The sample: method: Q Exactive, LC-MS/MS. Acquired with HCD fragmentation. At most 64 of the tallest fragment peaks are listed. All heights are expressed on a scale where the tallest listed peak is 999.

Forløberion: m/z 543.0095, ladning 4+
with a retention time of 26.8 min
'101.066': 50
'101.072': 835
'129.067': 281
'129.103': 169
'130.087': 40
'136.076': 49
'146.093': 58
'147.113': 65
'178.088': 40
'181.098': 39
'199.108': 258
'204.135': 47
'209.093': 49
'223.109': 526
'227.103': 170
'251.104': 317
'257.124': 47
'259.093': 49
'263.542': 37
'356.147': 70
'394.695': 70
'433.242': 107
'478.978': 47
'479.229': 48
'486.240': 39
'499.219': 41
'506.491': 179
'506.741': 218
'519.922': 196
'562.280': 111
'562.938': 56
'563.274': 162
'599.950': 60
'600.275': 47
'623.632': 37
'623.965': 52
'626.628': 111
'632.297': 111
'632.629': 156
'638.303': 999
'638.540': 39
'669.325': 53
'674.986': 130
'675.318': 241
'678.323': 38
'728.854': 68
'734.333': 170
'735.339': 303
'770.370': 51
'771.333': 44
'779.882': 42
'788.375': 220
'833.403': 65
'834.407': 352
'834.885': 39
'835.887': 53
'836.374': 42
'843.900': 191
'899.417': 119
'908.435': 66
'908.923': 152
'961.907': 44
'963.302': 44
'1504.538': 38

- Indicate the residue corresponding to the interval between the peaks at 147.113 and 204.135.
  The interval measures 57.022 and matches glycine (G), residue mass 57.021.

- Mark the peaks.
  147.113 (y1 +K); 204.135 (y2 +G); 433.242 (y4 +TQ); 562.280 (y5 +E); 788.375 (y7 +PE); 394.695 (y7(2+)); 728.854 (y13(2+)); 486.240 (y13(3+)); 519.922 (y14(3+) +T); 843.900 (y15(2+) +E); 562.938 (y15(3+)); 908.435 (y16(2+) +E); 638.303 (y17(3+) +P); 478.978 (y17(4+)); 129.067 (b2 +GA); 257.124 (b3 +Q); 129.103 (y1-H2O); 130.087 (y1-NH3); 770.370 (y7-H2O); 899.417 (y16-H2O(2+)); 101.072 (a2); 181.098 (int(TP-H2O)); 199.108 (int(TP)); 209.093 (int(PE-H2O)); 227.103 (int(PE)); 259.093 (int(EE)); 356.147 (int(PEE)); 479.229 (y17(4+) M+1)

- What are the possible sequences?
  GAQPEETPRDGDKPEETQGK
Confidence: very high, 99%